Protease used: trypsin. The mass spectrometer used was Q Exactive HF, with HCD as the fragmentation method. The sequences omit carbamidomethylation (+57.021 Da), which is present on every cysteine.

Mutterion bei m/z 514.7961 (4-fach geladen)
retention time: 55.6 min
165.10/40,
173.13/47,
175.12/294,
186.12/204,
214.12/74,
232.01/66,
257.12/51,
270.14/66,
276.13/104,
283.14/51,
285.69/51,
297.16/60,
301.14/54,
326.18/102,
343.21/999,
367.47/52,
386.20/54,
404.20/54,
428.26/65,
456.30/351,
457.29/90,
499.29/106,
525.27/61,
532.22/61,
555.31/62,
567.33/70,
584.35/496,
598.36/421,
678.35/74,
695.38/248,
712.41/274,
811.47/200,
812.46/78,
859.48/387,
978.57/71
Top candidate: ADKIAVVNVSSIFQQLPAR
Match probability: 99%
Modifications: none; Calculated monoisotopic mass: 2055.1477 Da; Mass error: +3.7 ppm; Explained intensity: 82%; Bond coverage: 10 of 18; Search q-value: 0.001; Observed mass: 2055.155 Da
Assigned peaks:
165.10/40 [?],
173.13/47 [?],
175.12/294 [y(1)],
186.12/204 [internal VN-CO],
214.12/74 [internal VN],
232.01/66 [?],
257.12/51 [internal QQ],
270.14/66 [?],
276.13/104 [internal FQ],
283.14/51 [?],
285.69/51 [?],
297.16/60 [b(3)-H2O],
301.14/54 [?],
326.18/102 [y(3)-NH3],
343.21/999 [y(3)],
367.47/52 [?],
386.20/54 [?],
404.20/54 [internal FQQ],
428.26/65 [b(4)],
456.30/351 [y(4)],
457.29/90 [?],
499.29/106 [b(5)],
525.27/61 [?],
532.22/61 [?],
555.31/62 [?],
567.33/70 [y(5)-NH3],
584.35/496 [y(5)],
598.36/421 [b(6)],
678.35/74 [?],
695.38/248 [y(6)-NH3],
712.41/274 [y(6)],
811.47/200 [b(8)],
812.46/78 [?],
859.48/387 [y(7)],
978.57/71 [?]